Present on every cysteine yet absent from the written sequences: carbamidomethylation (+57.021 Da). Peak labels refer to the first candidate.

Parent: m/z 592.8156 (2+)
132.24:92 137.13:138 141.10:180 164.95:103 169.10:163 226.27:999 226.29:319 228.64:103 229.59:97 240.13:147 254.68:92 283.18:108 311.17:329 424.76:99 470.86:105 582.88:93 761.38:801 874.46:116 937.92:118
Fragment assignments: 761.38 -> y9+, 874.46 -> y10+, 169.10 -> b2+, 240.13 -> b3+, 311.17 -> b4+, 141.10 -> a2+, 283.18 -> a4+
Leading candidate: PAAALPSASSGAGK
Probability: 0.90
Mods: none
Calculated monoisotopic mass: 1183.6197 Da
Mass error: -2.6 ppm
Explained intensity: 44%
Cleavages seen: 4 of 13
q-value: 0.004
Organism: Chlamydomonas reinhardtii
Order taken from the database: P1-A2, P6-K14

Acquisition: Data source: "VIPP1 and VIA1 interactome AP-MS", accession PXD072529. Species listed for the study: Synechocystis sp. PCC 6803 and Chlamydomonas reinhardtii. Sample details: extract: co-immunoprecipitation eluate, in-gel trypsin digest. The enzyme used for digestion was trypsin. Method used for fragmentation: HCD.